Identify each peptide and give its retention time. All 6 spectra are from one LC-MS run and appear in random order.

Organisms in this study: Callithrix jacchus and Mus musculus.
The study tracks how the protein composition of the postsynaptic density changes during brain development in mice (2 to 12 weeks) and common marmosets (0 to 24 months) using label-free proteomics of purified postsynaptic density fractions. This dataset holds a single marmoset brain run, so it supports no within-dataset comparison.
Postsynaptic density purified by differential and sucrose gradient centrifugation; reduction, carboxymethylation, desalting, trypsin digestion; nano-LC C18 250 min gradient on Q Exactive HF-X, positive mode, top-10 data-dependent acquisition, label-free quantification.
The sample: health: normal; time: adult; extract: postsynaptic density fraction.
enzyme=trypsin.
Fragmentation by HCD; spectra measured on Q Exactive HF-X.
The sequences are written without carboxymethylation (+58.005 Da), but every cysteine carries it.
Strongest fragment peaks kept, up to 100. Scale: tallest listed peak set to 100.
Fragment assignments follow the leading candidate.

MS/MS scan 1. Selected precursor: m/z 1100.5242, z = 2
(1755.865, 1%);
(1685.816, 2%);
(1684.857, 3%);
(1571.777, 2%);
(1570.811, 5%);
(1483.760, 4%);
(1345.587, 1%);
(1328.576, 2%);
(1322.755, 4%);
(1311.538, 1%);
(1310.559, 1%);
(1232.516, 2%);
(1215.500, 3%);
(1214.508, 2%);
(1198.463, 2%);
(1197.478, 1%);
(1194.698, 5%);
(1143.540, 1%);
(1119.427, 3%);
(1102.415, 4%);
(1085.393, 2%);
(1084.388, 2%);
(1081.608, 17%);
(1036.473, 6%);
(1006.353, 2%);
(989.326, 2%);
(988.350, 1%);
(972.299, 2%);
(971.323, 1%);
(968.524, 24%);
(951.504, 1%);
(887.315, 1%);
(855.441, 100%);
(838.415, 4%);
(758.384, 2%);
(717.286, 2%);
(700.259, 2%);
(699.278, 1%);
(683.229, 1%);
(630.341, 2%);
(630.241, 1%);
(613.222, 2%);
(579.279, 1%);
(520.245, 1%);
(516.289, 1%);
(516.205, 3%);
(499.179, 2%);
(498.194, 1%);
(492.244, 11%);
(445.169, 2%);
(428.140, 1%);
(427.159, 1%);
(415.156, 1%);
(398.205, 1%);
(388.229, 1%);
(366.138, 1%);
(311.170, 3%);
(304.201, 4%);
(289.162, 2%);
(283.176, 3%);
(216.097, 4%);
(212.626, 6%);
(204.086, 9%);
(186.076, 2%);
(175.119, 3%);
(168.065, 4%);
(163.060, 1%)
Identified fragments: y1 +R 175.12, y2 +N 289.16, y3 +V 388.23, y4 +Q 516.29, y5 +N 630.34, y6 +Q 758.38, y7 +P 855.44, y8 +I 968.52, y9 +I 1081.61, y10 +I 1194.70, y11 +Q 1322.76, y12 +C 1483.76, y13 +S 1570.81, y14 +N 1684.86, y15 +A 1755.87, b2 +NT 216.10, b4 +ND 445.17, b5 +A 516.21, b6 +N 630.24, b7 +S 717.29, b9 +CQ 1006.35, b10 +I 1119.43, b11 +I 1232.52, b12 +I 1345.59, y7-NH3 838.42, y8-NH3 951.50, b4-H2O 427.16, b4-NH3 428.14, b5-H2O 498.19, b5-NH3 499.18, b6-NH3 613.22, b7-H2O 699.28, b7-NH3 700.26, b9-H2O 988.35, b9-NH3 989.33, b10-NH3 1102.42, b11-H2O 1214.51, b11-NH3 1215.50, b12-NH3 1328.58, int. NDAN 415.16
Putative peptide: NTNDANSCQIIIPQNQVNR
Match probability: 0.99
RT (min): 184.0

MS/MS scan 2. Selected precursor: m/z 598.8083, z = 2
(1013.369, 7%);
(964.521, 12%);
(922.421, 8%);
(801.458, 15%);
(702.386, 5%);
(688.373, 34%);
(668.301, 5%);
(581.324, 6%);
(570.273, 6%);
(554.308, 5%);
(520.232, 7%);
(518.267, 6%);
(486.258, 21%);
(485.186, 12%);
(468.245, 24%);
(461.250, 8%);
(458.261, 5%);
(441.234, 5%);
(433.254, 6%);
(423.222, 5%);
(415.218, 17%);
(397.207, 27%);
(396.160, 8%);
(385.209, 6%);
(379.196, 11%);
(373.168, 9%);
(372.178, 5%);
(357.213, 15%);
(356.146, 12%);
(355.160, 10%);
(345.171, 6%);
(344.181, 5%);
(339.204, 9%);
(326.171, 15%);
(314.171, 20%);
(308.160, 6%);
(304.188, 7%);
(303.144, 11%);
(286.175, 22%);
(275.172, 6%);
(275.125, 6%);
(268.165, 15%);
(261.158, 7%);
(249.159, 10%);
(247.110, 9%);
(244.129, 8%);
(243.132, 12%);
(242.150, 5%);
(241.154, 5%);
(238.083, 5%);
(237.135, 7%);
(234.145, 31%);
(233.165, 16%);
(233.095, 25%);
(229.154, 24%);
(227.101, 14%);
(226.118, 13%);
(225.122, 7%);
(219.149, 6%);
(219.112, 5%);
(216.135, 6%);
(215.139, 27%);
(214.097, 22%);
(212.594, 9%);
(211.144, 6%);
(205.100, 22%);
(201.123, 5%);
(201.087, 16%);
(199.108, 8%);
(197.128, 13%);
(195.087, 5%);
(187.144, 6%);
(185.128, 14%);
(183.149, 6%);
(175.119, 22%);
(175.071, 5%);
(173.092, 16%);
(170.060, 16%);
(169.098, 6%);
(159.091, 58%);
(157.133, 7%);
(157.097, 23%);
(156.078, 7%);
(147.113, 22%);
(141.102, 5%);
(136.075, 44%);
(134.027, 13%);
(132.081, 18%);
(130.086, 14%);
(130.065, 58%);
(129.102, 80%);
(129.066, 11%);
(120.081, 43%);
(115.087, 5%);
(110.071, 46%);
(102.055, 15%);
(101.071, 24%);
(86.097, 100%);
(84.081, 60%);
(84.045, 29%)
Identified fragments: y1 +R 175.12, y4 +QSQ 518.27, y6 +GI 688.37, y7 +L 801.46, y8 +Y 964.52, b2 +TM 233.10, b3 +Y 396.16, a2 205.10, Imm-Q-NH3 84.05, Imm-L/I 86.10, Imm-Q 101.07, Imm-Y 136.08
Putative peptide: TMYLGIQSQR
Match probability: 0.99
RT (min): 163.0

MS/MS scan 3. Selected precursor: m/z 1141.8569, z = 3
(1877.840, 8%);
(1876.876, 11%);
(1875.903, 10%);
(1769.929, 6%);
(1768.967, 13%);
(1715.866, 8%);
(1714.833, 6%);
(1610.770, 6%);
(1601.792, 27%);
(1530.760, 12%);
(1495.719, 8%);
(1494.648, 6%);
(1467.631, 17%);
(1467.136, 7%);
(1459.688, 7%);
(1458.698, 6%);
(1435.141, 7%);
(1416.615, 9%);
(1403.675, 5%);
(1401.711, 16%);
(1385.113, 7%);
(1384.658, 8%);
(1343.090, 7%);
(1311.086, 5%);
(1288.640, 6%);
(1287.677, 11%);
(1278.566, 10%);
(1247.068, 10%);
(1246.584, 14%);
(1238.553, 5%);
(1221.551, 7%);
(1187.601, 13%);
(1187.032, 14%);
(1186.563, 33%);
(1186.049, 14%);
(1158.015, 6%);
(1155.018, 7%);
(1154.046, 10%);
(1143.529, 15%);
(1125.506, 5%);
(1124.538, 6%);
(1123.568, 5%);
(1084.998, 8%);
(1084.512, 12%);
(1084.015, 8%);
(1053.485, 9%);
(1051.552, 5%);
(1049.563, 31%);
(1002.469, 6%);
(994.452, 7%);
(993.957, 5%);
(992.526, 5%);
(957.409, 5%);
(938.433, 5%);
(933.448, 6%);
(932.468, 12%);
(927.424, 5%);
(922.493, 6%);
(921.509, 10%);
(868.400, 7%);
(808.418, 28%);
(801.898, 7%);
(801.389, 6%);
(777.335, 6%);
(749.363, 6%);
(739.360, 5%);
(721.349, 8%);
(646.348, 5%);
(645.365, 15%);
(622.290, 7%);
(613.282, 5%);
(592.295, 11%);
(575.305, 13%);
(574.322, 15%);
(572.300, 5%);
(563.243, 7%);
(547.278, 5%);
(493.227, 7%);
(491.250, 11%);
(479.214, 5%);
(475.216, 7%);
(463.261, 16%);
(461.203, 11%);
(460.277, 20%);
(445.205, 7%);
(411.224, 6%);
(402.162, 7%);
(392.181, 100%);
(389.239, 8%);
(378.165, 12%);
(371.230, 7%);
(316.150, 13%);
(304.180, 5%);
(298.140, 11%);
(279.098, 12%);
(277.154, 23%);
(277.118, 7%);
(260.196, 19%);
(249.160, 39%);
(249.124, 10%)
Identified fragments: y2 +LK 260.20, y3 +E 389.24, y4 +A 460.28, y5 +N 574.32, y6 +A 645.37, y7 +Y 808.42, y8 +I 921.51, y9 +A 992.53, y10 +G 1049.56, y12 +TH 1287.68, y13 +N 1401.71, y14 +E 1530.76, y15 +A 1601.79, y15 2+ 801.39, y17 +CI 1875.90, y17 2+ 938.43, y18 2+ +Q 1002.47, y19 2+ +Y 1084.02, y21 2+ +GM(+15.99) 1186.05, y22 2+ +A 1221.55, y23 2+ +N 1278.57, y24 2+ +E 1343.09, y25 2+ +F 1416.62, y26 2+ +T 1467.14, b2 +LY 277.15, b3 +D 392.18, b4 +V 491.25, b5 +T 592.30, b6 +F 739.36, b7 +E 868.40, b9 +NA 1053.49, y3-H2O 371.23, y13-NH3 1384.66, y18-NH3 2+ 993.96, y23-CH4SO 2+ 1246.58, b6-H2O 721.35, a2 249.16, int. TF 249.12, int. FE 277.12, int. YD 279.10, int. DVT-H2O 298.14, int. DVT 316.15, int. YDV 378.17, int. YDVT 479.21, y15 2+ isotope 801.90, y18-NH3 2+ isotope 994.45, y19 2+ isotope 1084.51, y26 2+ isotope 1467.63
Putative peptide: LYDVTFENAGM(+15.99)YQCIAENTHGAIYANAELK
Match probability: 0.99
RT (min): 214.7

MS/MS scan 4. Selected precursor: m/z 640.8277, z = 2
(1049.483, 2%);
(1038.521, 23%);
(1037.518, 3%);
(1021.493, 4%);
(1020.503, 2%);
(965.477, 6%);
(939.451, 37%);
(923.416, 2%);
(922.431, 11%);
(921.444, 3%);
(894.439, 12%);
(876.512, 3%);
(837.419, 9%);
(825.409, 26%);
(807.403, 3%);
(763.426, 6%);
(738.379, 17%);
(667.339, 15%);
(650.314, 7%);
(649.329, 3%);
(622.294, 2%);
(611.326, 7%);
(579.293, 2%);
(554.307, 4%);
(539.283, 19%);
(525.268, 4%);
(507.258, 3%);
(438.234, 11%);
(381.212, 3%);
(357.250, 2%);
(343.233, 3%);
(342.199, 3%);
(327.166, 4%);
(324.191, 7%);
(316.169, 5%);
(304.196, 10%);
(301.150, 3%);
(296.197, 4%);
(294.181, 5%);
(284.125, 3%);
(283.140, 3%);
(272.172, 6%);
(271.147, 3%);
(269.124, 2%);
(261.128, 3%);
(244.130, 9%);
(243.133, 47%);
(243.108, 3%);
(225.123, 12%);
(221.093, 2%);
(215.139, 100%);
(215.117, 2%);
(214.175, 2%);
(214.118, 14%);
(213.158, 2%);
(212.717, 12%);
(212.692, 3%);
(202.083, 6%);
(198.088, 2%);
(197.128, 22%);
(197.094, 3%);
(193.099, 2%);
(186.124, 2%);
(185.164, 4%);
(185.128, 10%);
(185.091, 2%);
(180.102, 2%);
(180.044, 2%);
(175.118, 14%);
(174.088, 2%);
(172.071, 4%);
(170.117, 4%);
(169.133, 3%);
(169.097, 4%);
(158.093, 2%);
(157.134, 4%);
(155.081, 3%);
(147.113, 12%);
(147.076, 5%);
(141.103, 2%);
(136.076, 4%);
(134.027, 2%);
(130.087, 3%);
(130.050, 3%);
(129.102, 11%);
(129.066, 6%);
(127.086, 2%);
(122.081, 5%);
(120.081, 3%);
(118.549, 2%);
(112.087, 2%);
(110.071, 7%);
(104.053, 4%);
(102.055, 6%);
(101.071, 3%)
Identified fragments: y1 +K 147.11, y2 +F 294.18, y3 +S 381.21, y4 +G 438.23, y5 +T 539.28, y6 +Q 667.34, y7 +A 738.38, y8 +S 825.41, y9 +N 939.45, y10 +V 1038.52, b2 +EI 243.13, b3 +V 342.20, y1-H2O 129.10, y1-NH3 130.09, y6-H2O 649.33, y6-NH3 650.31, y8-H2O 807.40, y9-H2O 921.44, y9-NH3 922.43, y10-H2O 1020.50, y10-NH3 1021.49, b2-H2O 225.12, b3-H2O 324.19, b5-H2O 525.27, a1 102.06, a2 215.14, int. NS-CO 174.09, int. IV-CO 185.16, int. VN-CO 186.12, int. NS 202.08, int. IV 213.16, int. VN 214.12, int. VNS-H2O 283.14, int. VNS 301.15, Imm-Q 101.07, Imm-F 120.08
Putative peptide: EIVNSAQTGSFK
Match probability: 0.99
RT (min): 126.5

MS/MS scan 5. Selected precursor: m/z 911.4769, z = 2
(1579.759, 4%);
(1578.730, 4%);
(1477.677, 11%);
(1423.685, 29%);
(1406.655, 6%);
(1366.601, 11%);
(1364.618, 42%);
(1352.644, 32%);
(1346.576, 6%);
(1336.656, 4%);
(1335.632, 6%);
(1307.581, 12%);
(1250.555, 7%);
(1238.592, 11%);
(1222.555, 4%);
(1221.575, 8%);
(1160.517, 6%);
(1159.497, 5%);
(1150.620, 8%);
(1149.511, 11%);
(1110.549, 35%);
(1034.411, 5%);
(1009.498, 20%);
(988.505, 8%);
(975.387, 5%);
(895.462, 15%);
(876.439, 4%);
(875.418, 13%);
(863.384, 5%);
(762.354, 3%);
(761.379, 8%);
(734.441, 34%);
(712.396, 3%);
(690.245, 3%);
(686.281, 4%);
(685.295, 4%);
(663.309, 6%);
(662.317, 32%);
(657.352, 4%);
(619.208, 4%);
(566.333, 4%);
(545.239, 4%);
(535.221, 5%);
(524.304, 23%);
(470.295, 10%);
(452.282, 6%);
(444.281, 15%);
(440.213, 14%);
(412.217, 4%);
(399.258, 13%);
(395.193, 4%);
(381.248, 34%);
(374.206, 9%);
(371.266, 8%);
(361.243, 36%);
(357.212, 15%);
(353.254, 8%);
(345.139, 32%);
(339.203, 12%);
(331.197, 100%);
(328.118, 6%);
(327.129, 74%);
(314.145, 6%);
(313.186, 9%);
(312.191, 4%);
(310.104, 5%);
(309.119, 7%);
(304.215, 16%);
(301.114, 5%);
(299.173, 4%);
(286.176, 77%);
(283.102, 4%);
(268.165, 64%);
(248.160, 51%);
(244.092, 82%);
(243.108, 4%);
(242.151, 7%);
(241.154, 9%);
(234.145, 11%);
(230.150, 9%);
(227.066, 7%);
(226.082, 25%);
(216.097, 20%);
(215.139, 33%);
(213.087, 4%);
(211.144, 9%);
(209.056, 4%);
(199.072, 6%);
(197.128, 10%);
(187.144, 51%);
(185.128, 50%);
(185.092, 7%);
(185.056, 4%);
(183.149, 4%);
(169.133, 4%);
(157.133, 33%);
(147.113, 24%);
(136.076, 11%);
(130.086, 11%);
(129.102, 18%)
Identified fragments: y1 +K 147.11, y2 +T 248.16, y3 +I 361.24, y4 +Y 524.30, y6 +PL 734.44, y7 +C 895.46, y8 +N 1009.50, y9 +T 1110.55, y10 +Q 1238.59, y11 +N 1352.64, y12 +A 1423.69, b2 +AI 185.13, b3 +T 286.18, b4 +I 399.26, b5 +A 470.30, b7 +NQ 712.40, y1-H2O 129.10, y1-NH3 130.09, y2-H2O 230.15, y10-NH3 1221.58, y11-NH3 1335.63, y12-NH3 1406.66, b3-H2O 268.17, b4-H2O 381.25, b5-H2O 452.28, b6-H2O 566.33, a2 157.13, a4 371.27, int. PL-CO 183.15, int. IT-CO 187.14, int. IT-H2O 197.13, int. PL 211.14, int. IT 215.14, int. TN 216.10, int. NQ 243.11, int. IAN 299.17, int. ANQ 314.15, int. PLY 374.21, int. CPLY 535.22, Imm-Y 136.08
Putative peptide: AITIANQTNCPLYITK
Match probability: 0.99
Probably co-isolated: NETLGGTCLNVGCIPSK, 2+, precursor 911.42. Ions: y2 234.15, b2 244.09, y3 331.20, b3 345.14, y4 444.28, y6 662.32, y7 761.38, y9 988.51, b11 1160.52, y13 1364.62
RT (min): 200.8

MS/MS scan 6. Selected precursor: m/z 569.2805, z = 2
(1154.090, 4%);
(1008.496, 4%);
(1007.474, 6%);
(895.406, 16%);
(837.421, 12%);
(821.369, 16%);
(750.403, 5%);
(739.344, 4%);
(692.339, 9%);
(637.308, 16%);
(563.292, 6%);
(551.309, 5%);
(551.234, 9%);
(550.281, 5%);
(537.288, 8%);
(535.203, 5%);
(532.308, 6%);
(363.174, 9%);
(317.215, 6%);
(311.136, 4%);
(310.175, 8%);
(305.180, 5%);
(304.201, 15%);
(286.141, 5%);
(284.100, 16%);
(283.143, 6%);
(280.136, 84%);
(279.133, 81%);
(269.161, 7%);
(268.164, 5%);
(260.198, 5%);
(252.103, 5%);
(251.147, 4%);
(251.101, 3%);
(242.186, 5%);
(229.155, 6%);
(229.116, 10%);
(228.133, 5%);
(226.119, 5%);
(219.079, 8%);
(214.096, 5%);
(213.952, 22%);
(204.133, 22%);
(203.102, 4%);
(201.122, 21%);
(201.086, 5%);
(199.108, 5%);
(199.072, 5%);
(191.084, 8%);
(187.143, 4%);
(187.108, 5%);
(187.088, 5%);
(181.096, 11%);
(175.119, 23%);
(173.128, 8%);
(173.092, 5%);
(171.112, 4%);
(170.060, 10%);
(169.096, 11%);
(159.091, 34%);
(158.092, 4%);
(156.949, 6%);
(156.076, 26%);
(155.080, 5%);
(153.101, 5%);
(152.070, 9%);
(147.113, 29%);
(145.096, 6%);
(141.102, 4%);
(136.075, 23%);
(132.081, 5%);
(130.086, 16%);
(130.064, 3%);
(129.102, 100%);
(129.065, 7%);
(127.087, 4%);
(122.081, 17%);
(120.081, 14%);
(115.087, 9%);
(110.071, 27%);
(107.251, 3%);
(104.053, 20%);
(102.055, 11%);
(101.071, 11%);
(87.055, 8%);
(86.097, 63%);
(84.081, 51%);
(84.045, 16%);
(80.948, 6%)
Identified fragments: y1 +K 147.11, y2 +G 204.13, y3 +T 305.18, y6 +SAS 550.28, y7 +S 637.31, y8 +I 750.40, y9 +S 837.42, y1-H2O 129.10, y1-NH3 130.09, y2-NH3 187.11, b2-NH3 284.10, Imm-K-NH3 84.08, Imm-L/I 86.10, Imm-N 87.06, Imm-W 159.09
Putative peptide: WNSISSASTGK
Match probability: 0.99
RT (min): 76.2